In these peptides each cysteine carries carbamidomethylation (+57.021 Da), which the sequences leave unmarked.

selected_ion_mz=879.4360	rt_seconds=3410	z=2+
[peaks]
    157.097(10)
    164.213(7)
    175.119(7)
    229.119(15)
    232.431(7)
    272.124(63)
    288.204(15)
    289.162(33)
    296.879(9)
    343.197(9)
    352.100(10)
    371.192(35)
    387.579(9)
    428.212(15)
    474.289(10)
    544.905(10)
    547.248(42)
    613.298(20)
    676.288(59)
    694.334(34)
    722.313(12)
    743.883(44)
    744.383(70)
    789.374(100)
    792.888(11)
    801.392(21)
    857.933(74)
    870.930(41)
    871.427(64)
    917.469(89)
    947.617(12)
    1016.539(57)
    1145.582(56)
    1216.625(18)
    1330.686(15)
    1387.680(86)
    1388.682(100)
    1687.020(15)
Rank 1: (+43.01)-LDVGNAEVKLEEENR
Reliability: almost certain, 99%
Modified residues: carbamylation on the N-terminus | Formula: C72H120N22O29 | Calculated monoisotopic mass: 1756.8592 Da | Explained intensity: 82% | Cleavages seen: 13 of 14 | Observed mass: 1756.857 Da
Peaks accounted for: b(1) = 157.097; y(1) = 175.119; internal EV = 229.119; b(2) = 272.124; y(2) = 289.162; a(3) = 343.197; b(3) = 371.192; b(4) = 428.212; y(4) = 547.248; b(6) = 613.298; y(5) = 676.288; y(13)^2+ = 743.883; y(13)^2+ isotope = 744.383; y(6) = 789.374; y(14)-NH3^2+ = 792.888; y(14)^2+ = 801.392; p-NH3^2+ = 870.930; p-NH3^2+ isotope = 871.427; y(7) = 917.469; y(8) = 1016.539; y(9) = 1145.582; y(10) = 1216.625; y(12) = 1387.680; y(12) isotope = 1388.682

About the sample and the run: The biological source of the sample is Homo sapiens. Conditions of this sample: strain: U2OS; extract: His10-SUMO-2 conjugate purification (denaturing). Protein digestion was performed with trypsin. Ions fragmented via HCD.